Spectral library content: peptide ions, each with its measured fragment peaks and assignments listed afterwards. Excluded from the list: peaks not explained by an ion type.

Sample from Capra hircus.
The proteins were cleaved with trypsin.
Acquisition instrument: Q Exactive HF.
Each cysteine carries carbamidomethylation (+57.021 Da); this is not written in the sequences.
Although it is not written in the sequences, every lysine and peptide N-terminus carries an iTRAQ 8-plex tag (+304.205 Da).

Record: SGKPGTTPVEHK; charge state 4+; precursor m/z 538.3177
MZ 110.071 INT 100 Imm-H
MZ 238.118 INT 14 int. PGT-H2O
MZ 256.129 INT 11 int. PGT
MZ 294.690 INT 43 y2 2+
MZ 441.283 INT 87 b3 2+
MZ 449.264 INT 11 b2
MZ 451.315 INT 52 y1
MZ 518.325 INT 15 b5 2+
MZ 559.840 INT 14 b6-H2O 2+
MZ 568.850 INT 14 b6 2+
MZ 588.370 INT 29 y2
MZ 610.362 INT 24 b7-H2O 2+
MZ 619.369 INT 18 b7 2+
MZ 717.424 INT 14 y3
Confidence in the match: 98%

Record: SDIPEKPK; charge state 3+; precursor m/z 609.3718
MZ 102.055 INT 5 Imm-E
MZ 274.687 INT 5 y2 2+
MZ 305.209 INT 28 tag ion
MZ 392.241 INT 14 b1
MZ 451.320 INT 27 y1
MZ 489.252 INT 8 b2-H2O
MZ 507.267 INT 100 b2
MZ 548.367 INT 61 y2
MZ 592.356 INT 10 a3
MZ 603.884 INT 13 y5 2+
MZ 620.355 INT 36 b3
MZ 659.399 INT 8 int. PEK
MZ 846.457 INT 11 b5
MZ 1206.782 INT 5 y5
Confidence in the match: 99%

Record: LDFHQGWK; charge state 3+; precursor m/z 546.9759
MZ 101.071 INT 10 Imm-Q
MZ 110.071 INT 100 Imm-H
MZ 159.089 INT 6 Imm-W
MZ 257.139 INT 2 int. FH-CO
MZ 285.135 INT 7 int. FH
MZ 418.294 INT 14 b1
MZ 451.314 INT 17 y1
MZ 480.266 INT 2 y5 2+
MZ 501.771 INT 2 b6 2+
MZ 533.320 INT 50 b2
MZ 637.391 INT 3 y2
MZ 652.396 INT 11 a3
MZ 680.388 INT 23 b3
MZ 694.413 INT 6 y3
MZ 789.455 INT 4 a4
MZ 805.448 INT 3 y4-NH3
MZ 817.453 INT 3 b4
MZ 822.476 INT 2 y4
Confidence in the match: 99%

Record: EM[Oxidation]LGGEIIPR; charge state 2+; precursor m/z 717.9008
MZ 102.055 INT 8 Imm-E
MZ 112.087 INT 9 Imm-R-NH3
MZ 158.093 INT 7 y1-NH3
MZ 175.119 INT 22 y1
MZ 255.146 INT 44 y2-NH3
MZ 272.172 INT 48 y2
MZ 305.210 INT 10 tag ion
MZ 357.176 INT 9 int. LGGE
MZ 385.255 INT 12 y3
MZ 406.255 INT 9 a1
MZ 434.251 INT 58 b1
MZ 498.340 INT 29 y4
MZ 581.284 INT 6 b2
MZ 630.372 INT 9 b3-CH4SO
MZ 666.388 INT 6 a3
MZ 684.405 INT 11 y6
MZ 685.898 INT 100 precursor-CH4SO 2+
MZ 741.425 INT 42 y7
MZ 744.418 INT 7 b5-CH4SO
MZ 751.403 INT 6 b4
MZ 854.507 INT 28 y8
MZ 873.457 INT 37 b6-CH4SO
MZ 937.553 INT 70 y9-CH4SO
MZ 986.542 INT 19 b7-CH4SO
MZ 1050.548 INT 9 b7
MZ 1099.623 INT 8 b8-CH4SO
Confidence in the match: 99%

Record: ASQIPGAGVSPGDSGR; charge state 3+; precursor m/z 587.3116
MZ 101.071 INT 30 Imm-Q
MZ 112.087 INT 15 Imm-R-NH3
MZ 158.094 INT 16 y1-NH3
MZ 160.089 INT 15 y3 2+
MZ 175.119 INT 52 y1
MZ 226.119 INT 24 int. PGA
MZ 270.109 INT 15 int. PGD
MZ 283.140 INT 28 int. PGAG
MZ 294.641 INT 18 y6 2+
MZ 305.210 INT 35 tag ion
MZ 319.172 INT 63 y3
MZ 376.244 INT 55 b1
MZ 445.265 INT 23 b2-H2O
MZ 463.277 INT 19 b2
MZ 491.220 INT 18 y5
MZ 563.336 INT 29 a3
MZ 573.325 INT 23 b3-H2O
MZ 591.337 INT 100 b3
MZ 675.306 INT 34 y7
MZ 676.432 INT 16 a4
MZ 704.419 INT 38 b4
MZ 831.396 INT 33 y9
MZ 902.435 INT 16 y10
MZ 959.451 INT 24 y11
MZ 1056.512 INT 35 y12
Confidence in the match: 99%